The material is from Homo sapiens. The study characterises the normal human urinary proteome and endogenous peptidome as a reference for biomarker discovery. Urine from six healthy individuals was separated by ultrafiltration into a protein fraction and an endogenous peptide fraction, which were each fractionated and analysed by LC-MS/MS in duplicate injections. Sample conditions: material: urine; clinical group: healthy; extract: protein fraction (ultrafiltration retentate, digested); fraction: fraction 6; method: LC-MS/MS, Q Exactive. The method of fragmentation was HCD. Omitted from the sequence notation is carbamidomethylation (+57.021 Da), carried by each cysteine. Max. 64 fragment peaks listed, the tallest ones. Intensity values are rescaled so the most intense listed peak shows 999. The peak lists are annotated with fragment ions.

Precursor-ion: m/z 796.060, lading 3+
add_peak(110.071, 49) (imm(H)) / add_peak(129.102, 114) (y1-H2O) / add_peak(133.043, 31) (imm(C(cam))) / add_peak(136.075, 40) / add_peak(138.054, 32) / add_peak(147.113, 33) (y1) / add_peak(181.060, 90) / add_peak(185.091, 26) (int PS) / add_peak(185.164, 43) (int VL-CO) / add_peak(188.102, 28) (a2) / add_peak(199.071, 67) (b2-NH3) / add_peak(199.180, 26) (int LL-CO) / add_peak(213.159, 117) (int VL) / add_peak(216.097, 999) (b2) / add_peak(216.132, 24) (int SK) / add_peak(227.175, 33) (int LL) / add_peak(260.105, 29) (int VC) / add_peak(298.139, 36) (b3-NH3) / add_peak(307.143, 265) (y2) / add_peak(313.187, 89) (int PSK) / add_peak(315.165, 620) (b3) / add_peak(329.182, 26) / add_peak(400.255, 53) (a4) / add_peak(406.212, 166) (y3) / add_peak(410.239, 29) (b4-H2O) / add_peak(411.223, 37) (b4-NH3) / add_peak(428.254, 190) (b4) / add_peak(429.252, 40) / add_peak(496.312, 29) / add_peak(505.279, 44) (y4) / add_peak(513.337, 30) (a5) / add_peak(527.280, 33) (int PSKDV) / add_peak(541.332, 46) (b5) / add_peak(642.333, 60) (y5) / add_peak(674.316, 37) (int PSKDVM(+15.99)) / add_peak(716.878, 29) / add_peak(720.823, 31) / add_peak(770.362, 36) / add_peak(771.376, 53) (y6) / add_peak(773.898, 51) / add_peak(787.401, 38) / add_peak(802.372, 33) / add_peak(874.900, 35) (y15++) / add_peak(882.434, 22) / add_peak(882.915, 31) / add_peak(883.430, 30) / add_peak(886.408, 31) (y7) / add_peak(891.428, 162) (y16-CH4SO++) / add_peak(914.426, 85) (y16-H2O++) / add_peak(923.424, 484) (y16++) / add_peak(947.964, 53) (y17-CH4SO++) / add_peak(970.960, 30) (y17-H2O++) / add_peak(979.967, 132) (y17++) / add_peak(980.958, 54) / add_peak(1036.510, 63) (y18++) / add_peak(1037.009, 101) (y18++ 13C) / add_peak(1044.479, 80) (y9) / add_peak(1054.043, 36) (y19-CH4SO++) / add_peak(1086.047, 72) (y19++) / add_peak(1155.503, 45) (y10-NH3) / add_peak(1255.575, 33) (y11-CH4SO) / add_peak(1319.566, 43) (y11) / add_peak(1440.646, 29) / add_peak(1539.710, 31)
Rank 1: SQVLLPSKDVM(+15.99)QGTDEHVVCK
Confidence: 0.99
Next best: n/a
Mods: oxidation on M11
Protein match: Immunoglobulin heavy constant mu (IGHM, P01871)
Protein positions: 69-89
Order taken from the database: S1-Q2, S7-V10, M11-Q12, G13-T14